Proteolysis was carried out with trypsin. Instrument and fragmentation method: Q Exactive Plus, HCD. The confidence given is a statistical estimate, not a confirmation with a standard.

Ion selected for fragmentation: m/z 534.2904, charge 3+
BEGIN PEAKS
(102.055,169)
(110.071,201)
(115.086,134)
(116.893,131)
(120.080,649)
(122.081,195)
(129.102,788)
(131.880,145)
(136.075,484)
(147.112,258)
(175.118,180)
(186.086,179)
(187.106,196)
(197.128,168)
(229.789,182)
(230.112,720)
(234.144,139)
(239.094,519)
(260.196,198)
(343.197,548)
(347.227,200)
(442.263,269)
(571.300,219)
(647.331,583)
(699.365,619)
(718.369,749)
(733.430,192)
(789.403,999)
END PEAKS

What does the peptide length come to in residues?
Residue count: 15.

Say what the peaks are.
y1+ +K (147.112), y2+ +S (234.144), y3+ +I (347.227), y6+ +NAD (647.331), y7+ +A (718.369), y8+ +A (789.403), b2+ +TQ (230.112), b3+ +L (343.197), b4+ +V (442.263), b5+ +E (571.300), b6+ +Q (699.365), y1-H2O+ (129.102), AN internal (186.086), imm E (102.055)

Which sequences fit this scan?
TQLVEQIAANADISK (99%)

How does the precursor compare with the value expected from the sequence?
m/z (calc) = 534.2895; error = +1.6 ppm.

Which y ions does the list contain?
y1, y2, y3, y6, y7 and y8.

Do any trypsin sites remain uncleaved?
None present.

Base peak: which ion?
The ion y8+ accounts for m/z 789.403: the last 8 residues (AANADISK), charge 1+.